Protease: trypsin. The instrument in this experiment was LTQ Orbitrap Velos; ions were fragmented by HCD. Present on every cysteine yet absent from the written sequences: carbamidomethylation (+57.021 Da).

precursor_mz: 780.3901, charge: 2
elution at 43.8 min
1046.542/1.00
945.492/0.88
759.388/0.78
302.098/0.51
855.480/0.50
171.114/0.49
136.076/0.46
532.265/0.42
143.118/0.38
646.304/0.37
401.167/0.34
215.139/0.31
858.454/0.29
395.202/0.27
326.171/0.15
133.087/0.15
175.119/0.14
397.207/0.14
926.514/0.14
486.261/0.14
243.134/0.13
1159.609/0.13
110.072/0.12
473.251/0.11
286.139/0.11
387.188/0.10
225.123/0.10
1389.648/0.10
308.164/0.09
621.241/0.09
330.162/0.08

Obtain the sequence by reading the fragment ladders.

The 2+ precursor ion, m/z 780.3901, has neutral mass 1558.766 Da.

The y series is read from the C-terminus and starts from water plus a proton (19.018):
y1 175.119: +156.101 = R
y3 395.202: +220.083 = possibly G + Y (order not shown)
y4 532.265: +137.063 = H
y5 646.304: +114.039 = N
y6 759.388: +113.084 = L/I
y7 858.454: +99.066 = V
y8 945.492: +87.038 = S
y9 1046.542: +101.050 = T
y10 1159.609: +113.067 = L/I
The gap from the last y ion to the whole peptide (MH+) is 400.16, which corresponds to a stretch of undetermined residues

b series (read from the N-terminus; start 1.007, a proton):
b2 171.114: +170.107 = possibly A + V, or G + L/I (order not shown)
b3 286.139: +115.025 = D
b4 401.167: +115.028 = D

The steps fix <170.107>DDLTSVLNH<220.083>R, where a mass stands for residues that they leave open. L is written for L/I.

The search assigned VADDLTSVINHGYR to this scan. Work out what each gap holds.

VA accounts for the 170.107 gap (calc. 170.106).
GY accounts for the 220.083 gap (calc. 220.085).
Whole peptide: calculated 1558.774 Da, measured 1558.766.

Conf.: 90%
Ion assignments: 175.119 [y1 +R]; 395.202 [y3 +GY]; 532.265 [y4 +H]; 646.304 [y5 +N]; 759.388 [y6 +I]; 858.454 [y7 +V]; 945.492 [y8 +S]; 473.251 [y8++]; 1046.542 [y9 +T]; 1159.609 [y10 +L]; 171.114 [b2 +VA]; 286.139 [b3 +D]; 401.167 [b4 +D]; 143.118 [a2]; 215.139 [int(LT)]; 302.098 [int(ADD)]; 110.072 [immonium H]; 136.076 [immonium Y]